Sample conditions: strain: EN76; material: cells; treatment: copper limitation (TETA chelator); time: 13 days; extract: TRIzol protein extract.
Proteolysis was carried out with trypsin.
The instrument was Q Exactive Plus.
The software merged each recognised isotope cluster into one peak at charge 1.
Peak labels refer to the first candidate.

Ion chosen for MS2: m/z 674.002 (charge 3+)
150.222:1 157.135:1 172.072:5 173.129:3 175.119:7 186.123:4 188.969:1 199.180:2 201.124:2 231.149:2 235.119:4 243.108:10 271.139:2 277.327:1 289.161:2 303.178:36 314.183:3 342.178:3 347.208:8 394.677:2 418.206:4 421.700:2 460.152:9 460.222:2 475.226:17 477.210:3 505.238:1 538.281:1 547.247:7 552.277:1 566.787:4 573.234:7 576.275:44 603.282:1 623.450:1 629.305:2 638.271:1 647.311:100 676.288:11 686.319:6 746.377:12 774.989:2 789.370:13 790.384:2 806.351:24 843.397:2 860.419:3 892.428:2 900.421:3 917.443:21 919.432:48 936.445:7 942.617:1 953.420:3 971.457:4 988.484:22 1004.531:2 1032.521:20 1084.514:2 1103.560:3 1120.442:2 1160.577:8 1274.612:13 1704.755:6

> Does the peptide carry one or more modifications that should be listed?
Yes. Modification(s): carbamidomethylation on C6.

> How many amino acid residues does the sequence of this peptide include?
20 amino acid residues.

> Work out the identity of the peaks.
y7 = 647.311, b8 = 919.432, y6 = 576.275, y3 = 303.178, b7 = 806.351, y11 = 988.484, y10 = 917.443, b9 = 1032.521, y5 = 475.226, b12 = 1274.612, y8 = 746.377, internal AGN = 243.108, internal PSC[Carbamidomethyl]D = 460.152, b11 = 1160.577, b3 = 347.208, internal PSC[Carbamidomethyl]DL = 573.234, y1 = 175.119, internal PSC[Carbamidomethyl]DLI = 686.319, internal GN = 172.072, y4 = 418.206, y11-NH3 = 971.457, y10-NH3 = 900.421, y9 = 860.419, b10 = 1103.560, internal AGNV = 342.178, y7-H2O = 629.305, b8++ = 460.222, internal GNV = 271.139, b7-H2O++ = 394.677, y9-NH3 = 843.397, b10++ = 552.277

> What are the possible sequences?
KAFPSC[Carbamidomethyl]DLIAGNVATGDGAR
P(correct): 99%

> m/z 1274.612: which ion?
m/z 1274.612 is labelled b12, which refers to the first 12 residues (KAFPSCDLIAGN), charge 1+.

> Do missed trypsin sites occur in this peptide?
The chain stayed uncut after K1, which makes 1.

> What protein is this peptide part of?
Inosine-5'-monophosphate dehydrogenase (guaB, A0A060HU17), residues 262 to 281.

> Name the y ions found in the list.
y1, y3, y4, y5, y6, y7, y8, y9, y10 and y11.